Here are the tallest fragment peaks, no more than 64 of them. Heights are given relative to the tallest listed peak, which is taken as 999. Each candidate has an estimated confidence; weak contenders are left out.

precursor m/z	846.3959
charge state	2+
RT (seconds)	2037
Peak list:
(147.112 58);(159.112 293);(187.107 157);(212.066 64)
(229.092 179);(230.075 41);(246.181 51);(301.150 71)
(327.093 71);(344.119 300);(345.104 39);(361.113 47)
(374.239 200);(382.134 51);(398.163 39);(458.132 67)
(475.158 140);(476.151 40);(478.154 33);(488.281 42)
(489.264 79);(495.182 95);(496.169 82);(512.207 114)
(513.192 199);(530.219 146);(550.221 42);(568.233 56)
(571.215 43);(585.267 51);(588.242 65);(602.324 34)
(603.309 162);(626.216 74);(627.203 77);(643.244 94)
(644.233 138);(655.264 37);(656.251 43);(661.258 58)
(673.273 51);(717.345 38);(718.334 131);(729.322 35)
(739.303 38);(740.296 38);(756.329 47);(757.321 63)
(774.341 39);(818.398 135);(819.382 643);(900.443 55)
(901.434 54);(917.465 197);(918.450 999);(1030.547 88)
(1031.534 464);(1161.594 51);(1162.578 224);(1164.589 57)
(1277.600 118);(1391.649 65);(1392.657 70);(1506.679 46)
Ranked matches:
1. SVNNDMIVTDNN[+0.9840]GAVK (strong)
2. SVNNDMIVTDN[+0.9840]NGAVK (very weak)
Chemical formula: C68H114N20O28S
Calculated monoisotopic mass: 1690.7832 Da
Explained intensity: 74%
Source protein: TGF-beta receptor type-2 (TGFBR2, P37173)
Organism: Homo sapiens
Observed mass: 1690.777 Da
Order taken from the database: S1-V2, G13-A14
What each peak is, taking the likeliest candidate: 918.450: y9, 819.382: y8, 1031.534: y10, 344.119: internal NND, 159.112: a2, 1162.578: y11, 374.239: y4, 513.192: b5-NH3, 229.092: internal NN, 603.309: y6, 187.107: b2, 530.219: b5, 475.158: internal NNDM, 644.233: b6-NH3, 718.334: y7, 1277.600: y12, 512.207: b5-H2O, 643.244: b6-H2O, 489.264: y5, 301.150: b3, 1392.657: y13 iso1, 1391.649: y13, 757.321: b7-NH3, 147.112: y1, 661.258: b6, 900.443: y9-H2O, 246.181: y2, 756.329: b7-H2O, 230.075: internal ND, 345.104: internal DNN[+0.9840], 398.163: b4-NH3, 774.341: b7

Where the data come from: This one is from Homo sapiens. Protease for the digest: trypsin. Precursors were fragmented using HCD.